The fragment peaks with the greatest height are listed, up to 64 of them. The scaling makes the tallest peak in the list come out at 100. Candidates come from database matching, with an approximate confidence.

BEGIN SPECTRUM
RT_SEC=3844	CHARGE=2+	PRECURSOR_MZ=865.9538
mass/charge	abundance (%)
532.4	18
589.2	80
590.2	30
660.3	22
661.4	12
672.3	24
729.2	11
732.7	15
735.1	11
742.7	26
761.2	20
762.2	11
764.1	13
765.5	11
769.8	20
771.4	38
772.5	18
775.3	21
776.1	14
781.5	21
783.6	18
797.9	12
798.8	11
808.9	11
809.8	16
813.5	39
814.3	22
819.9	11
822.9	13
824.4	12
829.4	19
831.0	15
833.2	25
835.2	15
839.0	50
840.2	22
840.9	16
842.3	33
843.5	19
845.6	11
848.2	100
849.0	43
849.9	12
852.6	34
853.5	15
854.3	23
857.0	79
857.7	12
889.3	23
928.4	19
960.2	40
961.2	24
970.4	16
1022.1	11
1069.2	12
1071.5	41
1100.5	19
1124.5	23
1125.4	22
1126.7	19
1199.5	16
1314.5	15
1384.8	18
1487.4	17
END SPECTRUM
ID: [Carbamidomethyl]-VSVTLDVAQTAGNATAR (prob. 75%)
Neutral mass: 1729.893 Da
Assignments: 589.2 (y(6)), 590.2 (y(6) M+1), 660.3 (y(7)), 661.4 (y(7) M+1), 672.3 (b(6)), 761.2 (y(8)), 762.2 (y(8) M+1), 771.4 (b(7)), 772.5 (b(7) M+1), 824.4 (b(8)-H2O), 842.3 (b(8)), 843.5 (b(8) M+1), 857.0 (prec-H2O 2+), 889.3 (y(9)), 960.2 (y(10)), 961.2 (y(10) M+1), 970.4 (b(9)), 1071.5 (b(10)), 1124.5 (b(11)-H2O), 1199.5 (b(12))

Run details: Sample organism: Pieris rapae rapae. Conditions of this sample: health: wild-caught adult male. Digest: trypsin. Spectra were recorded on Orbitrap Fusion Lumos using CID fragmentation. Expect fragment mass errors of up to 0.5 m/z.